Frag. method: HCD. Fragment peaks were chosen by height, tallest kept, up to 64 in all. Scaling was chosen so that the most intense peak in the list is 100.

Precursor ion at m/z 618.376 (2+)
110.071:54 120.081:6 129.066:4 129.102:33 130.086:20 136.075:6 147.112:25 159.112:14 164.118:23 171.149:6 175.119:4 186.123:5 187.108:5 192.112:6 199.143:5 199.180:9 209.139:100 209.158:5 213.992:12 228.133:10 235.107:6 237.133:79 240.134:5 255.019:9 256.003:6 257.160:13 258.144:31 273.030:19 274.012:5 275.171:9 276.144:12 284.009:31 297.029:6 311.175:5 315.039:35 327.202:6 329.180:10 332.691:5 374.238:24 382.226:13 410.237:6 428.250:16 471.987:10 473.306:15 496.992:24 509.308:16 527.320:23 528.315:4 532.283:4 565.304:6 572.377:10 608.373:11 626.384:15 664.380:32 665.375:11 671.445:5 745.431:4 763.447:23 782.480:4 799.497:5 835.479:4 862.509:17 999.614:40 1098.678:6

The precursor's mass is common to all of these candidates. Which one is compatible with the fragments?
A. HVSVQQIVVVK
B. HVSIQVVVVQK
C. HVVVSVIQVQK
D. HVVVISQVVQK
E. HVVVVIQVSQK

Answer: B, HVSIQVVVVQK. For the b and y ions, the match counts are 4 for A, 16 for B, 7 for C, 10 for D and 5 for E.

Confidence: 0.99
Matched peaks: 110.071 is immonium H, 129.102 is y1-H2O, 130.086 is y1-NH3, 147.112 is y1, 159.112 is internal-VS-CO, 171.149 is internal-VV-CO, 187.108 is internal-VS, 199.143 is internal-VV, 209.139 is a2, 228.133 is internal-QV, 237.133 is b2, 257.160 is y2-H2O, 258.144 is y2-NH3, 275.171 is y2, 327.202 is internal-QVV, 329.180 is internal-SIQ, 332.691 is b6++, 374.238 is y3, 382.226 is b7++, 428.250 is internal-VSIQ, 473.306 is y4, 565.304 is b5, 572.377 is y5, 664.380 is b6, 671.445 is y6, 745.431 is b7-H2O, 763.447 is b7, 782.480 is y7-NH3, 799.497 is y7, 862.509 is b8, 999.614 is y9, 1098.678 is y10